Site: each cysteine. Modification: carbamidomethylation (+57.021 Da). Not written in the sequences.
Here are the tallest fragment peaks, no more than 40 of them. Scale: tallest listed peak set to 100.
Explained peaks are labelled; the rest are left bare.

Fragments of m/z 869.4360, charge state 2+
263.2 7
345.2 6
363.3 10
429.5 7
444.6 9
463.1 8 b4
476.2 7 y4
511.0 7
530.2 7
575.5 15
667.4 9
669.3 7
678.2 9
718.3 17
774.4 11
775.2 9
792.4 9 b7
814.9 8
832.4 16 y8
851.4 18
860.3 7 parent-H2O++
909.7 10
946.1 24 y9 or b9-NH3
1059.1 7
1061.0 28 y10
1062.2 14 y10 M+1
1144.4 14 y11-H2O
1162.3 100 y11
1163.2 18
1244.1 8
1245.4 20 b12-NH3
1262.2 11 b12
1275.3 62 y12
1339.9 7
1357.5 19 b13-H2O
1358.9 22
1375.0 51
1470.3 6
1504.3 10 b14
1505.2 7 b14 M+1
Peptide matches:
* FDSILTDNGAEVIESK | firm
Mods: none | Calculated mass: 1736.8469 Da | Mass error: +6.1 ppm | Intensity explained: 55% | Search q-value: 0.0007 | Protein match: Small ribosomal subunit protein bS6 (rpsF, A0A2T5IIK8) | Location: 26-41 | Residues the ladder does not order: F1-I4, G9-V12, I13-E14, S15-K16

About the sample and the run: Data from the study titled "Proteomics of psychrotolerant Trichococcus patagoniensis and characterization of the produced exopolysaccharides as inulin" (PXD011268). Species: Trichococcus patagoniensis. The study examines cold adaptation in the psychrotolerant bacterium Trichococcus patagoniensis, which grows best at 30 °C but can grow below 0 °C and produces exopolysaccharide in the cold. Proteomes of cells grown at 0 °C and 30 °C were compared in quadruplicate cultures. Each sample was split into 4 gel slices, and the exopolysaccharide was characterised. Proteolysis was carried out with trypsin. MS/MS on LTQ Orbitrap, fragmentation by CID. Fragment masses are of low resolution, good to about 0.5 m/z.